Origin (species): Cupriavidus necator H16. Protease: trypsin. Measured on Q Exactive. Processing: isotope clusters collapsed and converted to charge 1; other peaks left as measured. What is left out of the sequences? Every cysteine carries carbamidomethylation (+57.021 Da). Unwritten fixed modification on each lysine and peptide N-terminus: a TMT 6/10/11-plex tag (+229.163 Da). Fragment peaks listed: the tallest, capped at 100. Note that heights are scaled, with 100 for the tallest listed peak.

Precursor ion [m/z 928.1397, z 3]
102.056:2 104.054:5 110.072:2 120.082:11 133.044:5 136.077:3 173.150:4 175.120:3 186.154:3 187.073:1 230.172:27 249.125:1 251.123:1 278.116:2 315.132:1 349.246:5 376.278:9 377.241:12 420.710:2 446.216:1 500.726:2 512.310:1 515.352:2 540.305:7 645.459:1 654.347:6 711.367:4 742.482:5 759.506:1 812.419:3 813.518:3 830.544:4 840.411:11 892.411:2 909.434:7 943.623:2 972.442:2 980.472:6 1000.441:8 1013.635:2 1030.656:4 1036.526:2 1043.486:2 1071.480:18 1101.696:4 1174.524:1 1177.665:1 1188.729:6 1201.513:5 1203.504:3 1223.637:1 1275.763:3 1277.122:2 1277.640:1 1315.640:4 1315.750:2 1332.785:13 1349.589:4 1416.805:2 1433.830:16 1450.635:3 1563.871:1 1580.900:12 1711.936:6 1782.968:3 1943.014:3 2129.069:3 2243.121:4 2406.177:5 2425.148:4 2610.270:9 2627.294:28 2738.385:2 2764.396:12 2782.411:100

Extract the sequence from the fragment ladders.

Precursor m/z 928.1397 at 3+ works out to 2781.397 Da neutral mass.

Stepping through the y ions from the C-terminus, beginning from water plus a proton (19.018):
y1 376.278: +357.260 = K(+229.16)
y3 645.459: +269.181 = a gap that fits L/I + R (order open)
y4 759.506: +114.047 = N
y5 830.544: +71.038 = A
y6 943.623: +113.079 = L/I
y7 1030.656: +87.033 = S
y8 1101.696: +71.040 = A
y9 1188.729: +87.033 = S
y10 1275.763: +87.034 = S
y11 1332.785: +57.022 = G
y12 1433.830: +101.045 = T
y13 1580.900: +147.070 = F
y14 1711.936: +131.036 = M
y15 1782.968: +71.032 = A
y16 1943.014: +160.046 = C(+57.02)
y18 2129.069: +186.055 = a gap that fits A + D, or E + G (order open)
y19 2243.121: +114.052 = N
y20 2406.177: +163.056 = Y
How far from the last y ion to MH+? 376.23 = F with the terminal +229.16

b ions read from the N-terminal end; the starting point is a proton (1.007):
b1 377.241: +376.234 = F with the terminal +229.16
b2 540.305: +163.064 = Y
b3 654.347: +114.042 = N
b4 711.367: +57.020 = G
b5 840.411: +129.044 = E
b6 1000.441: +160.030 = C(+57.02)
b7 1071.480: +71.039 = A
b9 1349.589: +278.109 = a gap that fits D + Y, or F + M (order open)
b10 1450.635: +101.046 = T

Partial sequence: FYNGECAMFTGSSASLAN<269.181>K. Mass does not tell L from I, so L stands for either.

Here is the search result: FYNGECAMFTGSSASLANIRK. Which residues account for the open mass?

The gap of 269.181 is IR, calculated 269.185.
Total: 2781.398 Da calculated, 2781.397 Da from the precursor.

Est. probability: 99%
Matched peaks: 102.056 E immonium; 104.054 M immonium; 120.082 F immonium; 133.044 C(cam) immonium; 136.077 Y immonium; 187.073 internal GE; 230.172 intact tag; 249.125 internal FT; 278.116 internal YN; 349.246 a(1); 376.278 y(1); 377.241 b(1); 512.310 a(2); 515.352 y(2)-NH3; 540.305 b(2); 645.459 y(3); 654.347 b(3); 711.367 b(4); 742.482 y(4)-NH3; 759.506 y(4); 812.419 a(5); 813.518 y(5)-NH3; 830.544 y(5); 840.411 b(5); 943.623 y(6); 972.442 a(6); 1000.441 b(6); 1013.635 y(7)-NH3; 1030.656 y(7); 1036.526 y(17)++; 1043.486 a(7); 1071.480 b(7); 1101.696 y(8); 1188.729 y(9); 1275.763 y(10); 1315.750 y(11)-NH3; 1332.785 y(11); 1349.589 b(9); 1416.805 y(12)-NH3; 1433.830 y(12); 1450.635 b(10); 1563.871 y(13)-NH3; 1580.900 y(13); 1711.936 y(14); 1782.968 y(15); 1943.014 y(16); 2129.069 y(18); 2243.121 y(19); 2406.177 y(20); 2782.411 p